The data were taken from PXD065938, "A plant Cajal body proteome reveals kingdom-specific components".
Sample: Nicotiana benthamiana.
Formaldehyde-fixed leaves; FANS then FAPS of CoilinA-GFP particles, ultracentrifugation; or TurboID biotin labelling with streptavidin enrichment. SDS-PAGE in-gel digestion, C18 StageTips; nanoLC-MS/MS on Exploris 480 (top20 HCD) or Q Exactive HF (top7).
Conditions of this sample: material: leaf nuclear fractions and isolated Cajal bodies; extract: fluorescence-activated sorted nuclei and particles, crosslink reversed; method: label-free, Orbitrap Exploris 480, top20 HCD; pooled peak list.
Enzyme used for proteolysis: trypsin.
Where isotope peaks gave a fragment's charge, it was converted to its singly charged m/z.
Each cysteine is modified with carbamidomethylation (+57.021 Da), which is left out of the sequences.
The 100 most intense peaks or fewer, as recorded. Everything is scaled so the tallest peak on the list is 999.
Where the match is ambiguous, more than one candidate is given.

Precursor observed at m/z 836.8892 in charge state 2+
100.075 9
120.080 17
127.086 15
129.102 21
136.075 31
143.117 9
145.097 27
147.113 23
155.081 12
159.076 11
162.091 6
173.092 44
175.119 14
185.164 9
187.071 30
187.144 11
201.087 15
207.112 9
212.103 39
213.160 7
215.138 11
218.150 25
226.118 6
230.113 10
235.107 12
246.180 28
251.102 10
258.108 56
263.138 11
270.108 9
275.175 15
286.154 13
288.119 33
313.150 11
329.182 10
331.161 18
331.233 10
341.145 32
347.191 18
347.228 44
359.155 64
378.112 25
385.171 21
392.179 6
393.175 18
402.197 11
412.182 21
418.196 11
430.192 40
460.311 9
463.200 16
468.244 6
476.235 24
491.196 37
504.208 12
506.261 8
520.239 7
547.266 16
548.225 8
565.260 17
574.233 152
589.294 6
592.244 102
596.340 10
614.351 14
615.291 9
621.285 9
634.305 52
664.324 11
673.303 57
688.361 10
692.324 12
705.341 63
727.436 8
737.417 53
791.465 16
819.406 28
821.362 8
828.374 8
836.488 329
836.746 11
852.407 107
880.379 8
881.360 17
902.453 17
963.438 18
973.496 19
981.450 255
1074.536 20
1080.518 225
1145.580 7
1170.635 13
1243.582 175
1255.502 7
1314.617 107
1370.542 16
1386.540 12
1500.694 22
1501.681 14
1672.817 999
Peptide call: ATGEAYVEFASAEEAK, 99%
Molecular formula: C73H109N17O28 | Backbone bonds with an ion: 14 of 15 | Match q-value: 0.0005 | Protein match: Heterogeneous nuclear ribonucleoprotein H2-like isoform X1 (LOC107781187, A0A1S3YYS2) | Observed mass: 1671.764 Da
Peak labels:
147.113 → y1
218.150 → y2
347.191 → y3
476.235 → y4
547.266 → y5
634.305 → y6
705.341 → y7
852.407 → y8
981.450 → y9
1080.518 → y10
1243.582 → y11
1314.617 → y12
1500.694 → y14
173.092 → b2
230.113 → b3
359.155 → b4
430.192 → b5
692.324 → b7
821.362 → b8
129.102 → y1-18
329.182 → y3-18
418.196 → y8-17^2+
963.438 → y9-18
155.081 → b2-18
212.103 → b3-18
341.145 → b4-18
412.182 → b5-18
145.097 → a2
331.161 → a4
402.197 → a5
664.324 → a7
828.374 → parent-17^2+
159.076 → internal TG
187.071 → internal GE
201.087 → internal EA
207.112 → internal AY-28
235.107 → internal AY
258.108 → internal GEA
263.138 → internal YV
270.108 → internal TGE-18
288.119 → internal TGE
392.179 → internal YVE
120.080 → immonium F
136.075 → immonium Y